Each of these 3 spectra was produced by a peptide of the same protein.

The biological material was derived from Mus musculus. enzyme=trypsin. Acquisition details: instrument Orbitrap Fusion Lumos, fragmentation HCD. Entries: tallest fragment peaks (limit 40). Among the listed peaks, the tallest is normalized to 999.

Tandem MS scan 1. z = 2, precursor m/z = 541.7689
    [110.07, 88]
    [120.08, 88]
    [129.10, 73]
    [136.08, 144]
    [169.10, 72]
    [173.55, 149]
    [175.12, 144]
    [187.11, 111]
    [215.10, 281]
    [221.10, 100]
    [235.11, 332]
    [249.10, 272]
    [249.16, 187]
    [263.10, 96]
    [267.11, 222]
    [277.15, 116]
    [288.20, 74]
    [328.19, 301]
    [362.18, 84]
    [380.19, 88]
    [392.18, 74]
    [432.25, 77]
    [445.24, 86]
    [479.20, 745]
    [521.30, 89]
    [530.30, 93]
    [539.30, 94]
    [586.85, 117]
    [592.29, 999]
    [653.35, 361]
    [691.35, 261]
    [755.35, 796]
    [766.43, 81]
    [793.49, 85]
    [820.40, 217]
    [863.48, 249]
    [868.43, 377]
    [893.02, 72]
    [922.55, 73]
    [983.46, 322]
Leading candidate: VDLYLGC(+57.02)SR
Match confidence: 99%
Matched peaks:
ion	m/z
Imm-Y	136.08
y1	175.12
a2	187.11
b2	215.10
LY-28 internal	249.16
LY internal	277.15
b3	328.19
DLY internal	392.18
y4	479.20
y5	592.29
y6	755.35
y7	868.43
y8	983.46

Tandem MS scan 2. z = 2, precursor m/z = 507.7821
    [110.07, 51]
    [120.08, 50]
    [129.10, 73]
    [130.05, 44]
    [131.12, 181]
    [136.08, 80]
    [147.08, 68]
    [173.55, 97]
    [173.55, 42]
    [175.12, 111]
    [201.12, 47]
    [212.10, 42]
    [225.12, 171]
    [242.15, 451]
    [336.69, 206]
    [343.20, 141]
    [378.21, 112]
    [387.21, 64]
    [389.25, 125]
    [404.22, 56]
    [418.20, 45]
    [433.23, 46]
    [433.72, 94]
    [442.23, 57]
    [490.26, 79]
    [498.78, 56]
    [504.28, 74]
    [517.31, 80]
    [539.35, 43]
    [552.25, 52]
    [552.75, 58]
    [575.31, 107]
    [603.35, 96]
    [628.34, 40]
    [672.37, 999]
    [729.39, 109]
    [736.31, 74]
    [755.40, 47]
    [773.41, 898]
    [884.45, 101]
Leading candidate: LQTPADTIR
Match confidence: 99%
Matched peaks:
ion	m/z
y1	175.12
b2-17	225.12
b2	242.15
y6^2+	336.69
b3	343.20
y7-18^2+	378.21
y7^2+	387.21
y3	389.25
y8-18^2+	442.23
parent-18^2+	498.78
y4	504.28
y5	575.31
y6	672.37
y7-18	755.40
y7	773.41
y8-17	884.45

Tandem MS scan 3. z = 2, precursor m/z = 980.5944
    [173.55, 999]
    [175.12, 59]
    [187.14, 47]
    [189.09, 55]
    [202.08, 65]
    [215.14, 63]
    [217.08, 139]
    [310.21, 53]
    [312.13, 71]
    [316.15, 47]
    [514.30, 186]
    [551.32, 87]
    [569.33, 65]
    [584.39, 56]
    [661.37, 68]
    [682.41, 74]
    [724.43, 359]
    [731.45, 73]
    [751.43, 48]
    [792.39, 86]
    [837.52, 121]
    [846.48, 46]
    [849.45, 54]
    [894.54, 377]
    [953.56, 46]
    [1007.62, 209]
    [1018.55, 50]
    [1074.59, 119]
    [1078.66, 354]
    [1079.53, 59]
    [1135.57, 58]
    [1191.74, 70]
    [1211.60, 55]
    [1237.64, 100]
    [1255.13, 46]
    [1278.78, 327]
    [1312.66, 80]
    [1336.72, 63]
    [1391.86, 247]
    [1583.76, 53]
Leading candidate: TASPLVISIALGLPIPEIR
Match confidence: 99%
Matched peaks:
ion	m/z
y1	175.12
PLV internal	310.21
y4	514.30
b6-18	551.32
b6	569.33
b7	682.41
y6	724.43
b8-18	751.43
y7	837.52
y8	894.54
b10	953.56
y9	1007.62
y10	1078.66
y11	1191.74
y12	1278.78
y13	1391.86

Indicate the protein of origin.
3'-5' exoribonuclease HELZ2 (Helz2, E9QAM5).